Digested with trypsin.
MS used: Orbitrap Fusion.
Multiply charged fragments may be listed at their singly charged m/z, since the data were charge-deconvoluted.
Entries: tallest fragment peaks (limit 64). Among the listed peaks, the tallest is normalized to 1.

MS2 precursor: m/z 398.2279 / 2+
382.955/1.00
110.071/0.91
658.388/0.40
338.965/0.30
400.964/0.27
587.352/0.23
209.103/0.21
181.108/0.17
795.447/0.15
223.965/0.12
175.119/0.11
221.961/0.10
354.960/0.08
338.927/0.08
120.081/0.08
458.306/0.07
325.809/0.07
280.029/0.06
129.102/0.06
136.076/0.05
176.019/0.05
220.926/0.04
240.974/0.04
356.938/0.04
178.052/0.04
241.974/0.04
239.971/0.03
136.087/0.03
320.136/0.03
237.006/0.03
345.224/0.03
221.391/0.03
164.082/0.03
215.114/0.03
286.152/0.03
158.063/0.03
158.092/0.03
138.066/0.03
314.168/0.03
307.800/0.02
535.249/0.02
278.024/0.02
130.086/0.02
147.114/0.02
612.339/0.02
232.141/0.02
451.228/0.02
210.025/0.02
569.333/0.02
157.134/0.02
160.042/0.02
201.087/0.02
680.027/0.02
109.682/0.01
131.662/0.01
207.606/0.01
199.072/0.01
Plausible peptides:
- HAELLGR 99%
Modified residues: none
Elemental formula: C34H58N12O10
Theoretical neutral mass: 794.4399 Da
Mass error: +1.7 ppm
Explained intensity: 45%
Bonds covered: 6 of 6
Precursor neutral mass: 794.441 Da
Order taken from the database: none
Annotated peaks: 110.07: H immonium | 158.09: y1-NH3 | 175.12: y1 | 181.11: a2 | 201.09: AE internal | 209.10: b2 | 215.11: y2-NH3 | 232.14: y2 | 314.17: AEL internal | 320.14: b3-H2O | 345.22: y3 | 451.23: b4 | 458.31: y4 | 569.33: y5-H2O | 587.35: y5 | 658.39: y6 | 795.45: parent